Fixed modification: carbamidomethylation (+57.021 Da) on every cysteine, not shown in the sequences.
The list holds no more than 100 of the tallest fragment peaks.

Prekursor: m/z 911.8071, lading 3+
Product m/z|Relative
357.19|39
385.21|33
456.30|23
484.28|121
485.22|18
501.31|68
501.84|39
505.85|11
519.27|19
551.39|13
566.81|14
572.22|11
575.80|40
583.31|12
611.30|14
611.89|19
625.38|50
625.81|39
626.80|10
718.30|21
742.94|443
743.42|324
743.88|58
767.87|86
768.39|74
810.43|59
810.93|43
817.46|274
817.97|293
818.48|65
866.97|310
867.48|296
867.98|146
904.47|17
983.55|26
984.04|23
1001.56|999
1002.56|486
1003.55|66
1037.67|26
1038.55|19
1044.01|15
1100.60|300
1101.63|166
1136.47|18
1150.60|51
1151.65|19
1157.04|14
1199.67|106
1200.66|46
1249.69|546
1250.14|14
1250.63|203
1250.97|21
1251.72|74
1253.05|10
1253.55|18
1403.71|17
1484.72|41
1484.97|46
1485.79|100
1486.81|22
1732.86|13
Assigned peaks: 501.31 [y9²⁺] | 575.80 [b12²⁺] | 625.38 [b13²⁺] | 742.94 [y14²⁺] | 767.87 [b16²⁺] | 817.46 [b17²⁺] | 866.97 [b18²⁺] | 904.47 [y8] | 983.55 [y9-H2O] | 1001.56 [y9] | 1002.56 [y9 M+1] | 1100.60 [y10] | 1101.63 [y10 M+1] | 1150.60 [b12] | 1151.65 [b12 M+1] | 1199.67 [y11] | 1200.66 [y11 M+1] | 1249.69 [b13] | 1403.71 [b15] | 1484.97 [y14]
Proposed peptide: ASAAHGGELGWIVPGMVVPPFAEAIEK
Conf.: good
Formula: C126H193N31O35S | Monoisotopic mass: 2732.3996 Da | Precursor mass error: -0.1 ppm | Backbone bonds with an ion: 7 of 26

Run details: Biological source: Acidithiobacillus caldus. Digested with trypsin. Acquisition instrument: LTQ Orbitrap Elite. Fragment masses are of low resolution, good to about 0.5 m/z.